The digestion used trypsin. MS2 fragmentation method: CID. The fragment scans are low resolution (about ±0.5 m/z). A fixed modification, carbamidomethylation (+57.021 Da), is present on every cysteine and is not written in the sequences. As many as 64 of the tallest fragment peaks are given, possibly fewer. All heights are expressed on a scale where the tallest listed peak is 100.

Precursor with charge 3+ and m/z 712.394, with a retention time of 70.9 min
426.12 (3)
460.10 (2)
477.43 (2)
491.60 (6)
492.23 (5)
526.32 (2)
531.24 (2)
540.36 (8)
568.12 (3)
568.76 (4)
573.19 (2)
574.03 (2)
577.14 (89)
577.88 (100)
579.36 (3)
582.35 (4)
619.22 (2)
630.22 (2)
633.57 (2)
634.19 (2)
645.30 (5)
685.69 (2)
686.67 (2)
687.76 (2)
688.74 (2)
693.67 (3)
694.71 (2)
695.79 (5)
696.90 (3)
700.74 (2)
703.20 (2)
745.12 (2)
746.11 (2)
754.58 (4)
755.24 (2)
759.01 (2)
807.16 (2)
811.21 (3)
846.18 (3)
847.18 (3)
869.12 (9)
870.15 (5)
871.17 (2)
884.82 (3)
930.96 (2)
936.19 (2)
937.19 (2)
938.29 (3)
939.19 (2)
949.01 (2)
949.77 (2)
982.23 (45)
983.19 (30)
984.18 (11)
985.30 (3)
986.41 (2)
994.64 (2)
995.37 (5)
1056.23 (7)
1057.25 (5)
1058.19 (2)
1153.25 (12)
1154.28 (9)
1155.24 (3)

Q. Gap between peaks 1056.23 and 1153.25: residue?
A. Gap of 97.02 observed, consistent with residue mass 97.05 for proline (P).

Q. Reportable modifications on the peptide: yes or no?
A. No, there is none to report.

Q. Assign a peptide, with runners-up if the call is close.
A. KFETLSYLPPLTDEQLLK - high

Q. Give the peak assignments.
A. y10^2 577.14 | b11^2 645.30 | b12^2 695.79 | y6 745.12 | y7 846.18 | b7 869.12 | b7 iso1 870.15 | b16^2 938.29 | b8 982.23 | b8 iso1 983.19 | y9 1056.23 | y9 iso1 1057.25 | y10 1153.25 | y10 iso1 1154.28

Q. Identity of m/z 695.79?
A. It is b12^2 at m/z 695.79: the first 12 residues (KFETLSYLPPLT), charge 2+.

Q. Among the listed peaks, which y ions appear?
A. y6, y7, y9 and y10.

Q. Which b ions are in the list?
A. b7, b8, b11, b12 and b16.

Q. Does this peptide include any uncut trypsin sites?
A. Missed cleavages: 1; C-terminal to K1.